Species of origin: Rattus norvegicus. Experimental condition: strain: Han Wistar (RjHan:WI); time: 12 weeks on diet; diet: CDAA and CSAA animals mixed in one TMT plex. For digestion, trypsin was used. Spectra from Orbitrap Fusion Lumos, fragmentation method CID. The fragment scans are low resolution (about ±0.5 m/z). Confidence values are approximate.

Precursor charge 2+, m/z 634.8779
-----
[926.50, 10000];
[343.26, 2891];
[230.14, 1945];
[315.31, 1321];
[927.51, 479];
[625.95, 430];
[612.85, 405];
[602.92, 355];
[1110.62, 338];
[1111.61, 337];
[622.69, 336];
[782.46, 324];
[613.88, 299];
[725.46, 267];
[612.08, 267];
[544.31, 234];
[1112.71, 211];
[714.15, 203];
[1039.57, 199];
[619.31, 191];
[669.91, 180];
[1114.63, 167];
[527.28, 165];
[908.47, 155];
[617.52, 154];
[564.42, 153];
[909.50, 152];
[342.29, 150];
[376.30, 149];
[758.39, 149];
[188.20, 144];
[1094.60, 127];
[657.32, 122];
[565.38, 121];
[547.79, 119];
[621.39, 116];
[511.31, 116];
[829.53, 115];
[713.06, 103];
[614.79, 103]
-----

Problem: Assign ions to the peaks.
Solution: a1 at 315.31 | b1 at 343.26 | y5 at 544.31 | p-H2O++ at 625.95 | b5 at 725.46 | b6 at 782.46 | y9 at 926.50 | y9 isotope at 927.51 | b9 at 1094.60

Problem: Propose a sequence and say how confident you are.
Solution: [TMT6plex]-IPATLGPNTR (confidence 99%)

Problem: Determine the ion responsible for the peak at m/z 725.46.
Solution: What appears at m/z 725.46 is b5, namely the first 5 residues (IPATL), charge 1+.

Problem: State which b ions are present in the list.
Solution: b1, b5, b6 and b9.

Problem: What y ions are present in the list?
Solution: y5 and y9.

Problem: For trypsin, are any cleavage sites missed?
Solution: Missed cleavages: none.